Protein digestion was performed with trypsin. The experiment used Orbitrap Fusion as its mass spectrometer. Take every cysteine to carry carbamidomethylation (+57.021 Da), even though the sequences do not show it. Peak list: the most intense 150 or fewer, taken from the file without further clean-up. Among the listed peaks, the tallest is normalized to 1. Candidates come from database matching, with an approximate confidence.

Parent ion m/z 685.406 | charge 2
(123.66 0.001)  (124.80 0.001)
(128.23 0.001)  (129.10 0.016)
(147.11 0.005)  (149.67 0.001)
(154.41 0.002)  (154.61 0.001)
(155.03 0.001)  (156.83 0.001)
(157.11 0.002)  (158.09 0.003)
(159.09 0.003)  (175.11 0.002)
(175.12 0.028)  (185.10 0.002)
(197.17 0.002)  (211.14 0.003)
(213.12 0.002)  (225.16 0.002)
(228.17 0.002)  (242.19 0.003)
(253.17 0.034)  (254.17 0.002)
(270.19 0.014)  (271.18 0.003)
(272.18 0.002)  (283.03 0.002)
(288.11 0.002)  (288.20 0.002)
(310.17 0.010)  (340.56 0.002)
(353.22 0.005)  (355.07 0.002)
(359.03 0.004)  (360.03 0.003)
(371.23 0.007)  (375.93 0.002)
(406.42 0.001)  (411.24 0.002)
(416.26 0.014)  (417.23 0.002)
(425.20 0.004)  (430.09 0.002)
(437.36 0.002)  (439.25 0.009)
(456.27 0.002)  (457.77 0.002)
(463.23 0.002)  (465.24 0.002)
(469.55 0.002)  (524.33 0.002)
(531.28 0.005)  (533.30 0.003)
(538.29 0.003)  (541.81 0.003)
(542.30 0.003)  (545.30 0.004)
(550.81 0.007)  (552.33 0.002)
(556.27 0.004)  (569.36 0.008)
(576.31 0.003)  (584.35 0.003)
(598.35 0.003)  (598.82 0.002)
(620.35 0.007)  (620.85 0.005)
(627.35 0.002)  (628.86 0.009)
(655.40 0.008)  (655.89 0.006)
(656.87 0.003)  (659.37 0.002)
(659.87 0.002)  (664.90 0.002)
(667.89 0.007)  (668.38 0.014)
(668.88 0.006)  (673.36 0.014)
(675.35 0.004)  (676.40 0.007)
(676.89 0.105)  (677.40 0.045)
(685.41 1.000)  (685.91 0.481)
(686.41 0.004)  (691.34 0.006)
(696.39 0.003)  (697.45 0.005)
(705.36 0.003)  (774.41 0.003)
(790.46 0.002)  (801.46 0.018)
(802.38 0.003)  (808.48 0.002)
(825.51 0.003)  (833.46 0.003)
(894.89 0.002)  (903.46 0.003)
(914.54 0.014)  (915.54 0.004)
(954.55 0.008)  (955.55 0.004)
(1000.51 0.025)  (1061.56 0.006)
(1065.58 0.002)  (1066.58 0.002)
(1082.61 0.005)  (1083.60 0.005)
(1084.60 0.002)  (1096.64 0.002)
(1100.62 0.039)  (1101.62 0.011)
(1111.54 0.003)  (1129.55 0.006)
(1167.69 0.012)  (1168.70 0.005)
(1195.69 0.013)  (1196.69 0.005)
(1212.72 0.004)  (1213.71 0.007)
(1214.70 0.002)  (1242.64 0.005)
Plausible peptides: {"LRWLKQEQLR": "almost certain, 99%"}
Modifications: none; Bond coverage: 9 of 9; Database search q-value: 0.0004; Taxon: Homo sapiens; Observed mass: 1368.797 Da
Annotated peaks: y(1) (175.12), y(2) (288.20), y(3) (416.26), y(4) (545.30), y(5) (673.36), y(6) (801.46), y(7) (914.54), y(7)^2+ (457.77), y(8) (1100.62), y(8)^2+ (550.81), y(9)^2+ (628.86), b(2) (270.19), b(3) (456.27), b(4) (569.36), b(5) (697.45), b(6) (825.51), b(7) (954.55), b(8) (1082.61), b(8)^2+ (541.81), b(9) (1195.69), b(9)^2+ (598.35), y(1)-H2O (157.11), y(1)-NH3 (158.09), y(2)-NH3 (271.18), y(8)-NH3 (1083.60), y(8)-NH3^2+ (542.30), y(9)-NH3^2+ (620.35), b(2)-NH3 (253.17), b(3)-NH3 (439.25), b(4)-NH3 (552.33), b(6)-NH3 (808.48), b(8)-NH3 (1065.58), b(8)-NH3^2+ (533.30), a(9) (1167.69), parent-H2O^2+ (676.40), parent-NH3^2+ (676.89), parent^2+ (685.41), immonium W (159.09), b(2)-NH3 iso1 (254.17), y(9)-NH3^2+ iso1 (620.85), parent-NH3^2+ iso1 (677.40), parent^2+ iso1 (685.91), parent^2+ iso2 (686.41), y(7) iso1 (915.54), b(7) iso1 (955.55), b(8)-NH3 iso1 (1066.58), y(8)-NH3 iso1 (1084.60), y(8) iso1 (1101.62), a(9) iso1 (1168.70), b(9) iso1 (1196.69)
Further peaks fit a co-eluting peptide: KLEPEVHLDYK/2 at m/z 685.87, with y(1) (147.11), b(2) (242.19), y(2) (310.17), b(3) (371.23), y(3) (425.20), y(4) (538.29), y(5) (675.35), b(6) (696.39), y(6) (774.41), y(7) (903.46), y(8) (1000.51), b(9) (1061.56), y(9) (1129.55), y(10) (1242.64)